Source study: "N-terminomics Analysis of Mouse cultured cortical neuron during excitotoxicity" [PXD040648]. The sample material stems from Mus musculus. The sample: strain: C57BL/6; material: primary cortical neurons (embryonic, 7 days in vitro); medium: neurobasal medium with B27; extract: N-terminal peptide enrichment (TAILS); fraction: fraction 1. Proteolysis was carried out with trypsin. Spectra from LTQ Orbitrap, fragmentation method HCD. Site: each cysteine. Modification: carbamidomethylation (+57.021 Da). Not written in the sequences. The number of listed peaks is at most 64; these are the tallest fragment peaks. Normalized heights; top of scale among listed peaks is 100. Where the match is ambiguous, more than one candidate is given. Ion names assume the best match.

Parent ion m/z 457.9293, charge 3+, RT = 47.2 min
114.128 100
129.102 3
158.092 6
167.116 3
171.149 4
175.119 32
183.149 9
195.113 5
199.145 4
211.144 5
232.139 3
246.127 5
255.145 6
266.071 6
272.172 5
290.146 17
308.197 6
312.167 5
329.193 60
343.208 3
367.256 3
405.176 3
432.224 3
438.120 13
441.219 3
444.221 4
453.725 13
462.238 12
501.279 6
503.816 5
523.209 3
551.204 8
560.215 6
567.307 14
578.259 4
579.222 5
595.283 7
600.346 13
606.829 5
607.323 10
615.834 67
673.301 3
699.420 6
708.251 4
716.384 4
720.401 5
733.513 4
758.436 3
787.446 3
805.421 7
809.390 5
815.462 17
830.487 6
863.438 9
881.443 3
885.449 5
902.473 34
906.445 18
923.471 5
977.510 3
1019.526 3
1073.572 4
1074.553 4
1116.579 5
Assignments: a1 at 114.128; y11++ at 615.834; y3 at 329.193; y1 at 175.119; y8-NH3 at 906.445; y10++ at 567.307; y8-NH3++ at 453.725; y8++ at 462.238; y11-NH3++ at 607.323; internal-PL-CO at 183.149; internal-PPRED at 595.283; internal-PPL at 308.197; y2-NH3 at 255.145; y1-NH3 at 158.092; internal-PP at 195.113; y2 at 272.172; internal-PL at 211.144; y8 at 923.471; y10-NH3 at 1116.579; y7-NH3 at 809.390; y11-H2O++ at 606.829; y3-NH3 at 312.167; y4 at 444.221; y9-NH3 at 1019.526; internal-PP-CO at 167.116
Proposed peptides:
#1 (+28.03)-LPPLPPREDGPR [0.90]
PTMs: dimethylation on the N-terminus
Mass error: -0.7 ppm
Matched intensity: 63%
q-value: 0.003
Protein match: Protein CREG1 (Creg1, O88668)
Species: Mus musculus
Precursor neutral mass: 1370.766 Da
Residues the ladder does not order: P3-L4, P5-E8